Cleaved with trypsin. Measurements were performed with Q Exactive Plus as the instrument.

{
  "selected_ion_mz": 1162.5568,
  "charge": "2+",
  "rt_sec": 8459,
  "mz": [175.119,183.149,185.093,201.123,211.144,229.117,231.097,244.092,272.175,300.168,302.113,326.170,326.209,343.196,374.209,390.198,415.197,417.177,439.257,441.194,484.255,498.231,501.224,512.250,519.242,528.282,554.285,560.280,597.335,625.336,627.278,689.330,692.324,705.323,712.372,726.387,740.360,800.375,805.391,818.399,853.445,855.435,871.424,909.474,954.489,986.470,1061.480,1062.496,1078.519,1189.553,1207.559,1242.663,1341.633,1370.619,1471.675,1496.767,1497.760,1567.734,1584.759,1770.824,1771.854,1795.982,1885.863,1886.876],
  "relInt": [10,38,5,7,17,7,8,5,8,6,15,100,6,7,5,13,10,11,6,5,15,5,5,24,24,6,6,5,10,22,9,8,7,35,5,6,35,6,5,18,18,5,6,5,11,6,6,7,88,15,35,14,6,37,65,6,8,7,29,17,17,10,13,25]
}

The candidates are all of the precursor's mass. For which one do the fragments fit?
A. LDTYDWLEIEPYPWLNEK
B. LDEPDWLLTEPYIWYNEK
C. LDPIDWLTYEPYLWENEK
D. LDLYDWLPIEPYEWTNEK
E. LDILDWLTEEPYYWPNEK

LDPIDWLTYEPYLWENEK, candidate C.

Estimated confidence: 99%
Peaks accounted for:
326.170	b3
1078.519	y8
1471.675	y11
183.149	int. PI-CO
1370.619	y10
705.323	y5
1207.559	y9
740.360	b6
1584.759	y12
1886.876	y14+i
519.242	y4
512.250	int. PIDW
625.336	int. PIDWL
818.399	y6
853.445	b7
1770.824	y13
211.144	int. PI
302.113	int. DW
1189.553	y9-H2O
1885.863	y14
390.198	y3
954.489	b8
415.197	int. IDW
272.175	int. WL-CO
689.330	int. PYLWE
229.117	b2
201.123	a2
1567.734	y12-NH3
528.282	int. IDWL
554.285	b5
1061.480	y8-NH3
439.257	b4
300.168	int. WL
726.387	int. PIDWLT
374.209	int. PYL
244.092	int. EN
501.224	y4-H2O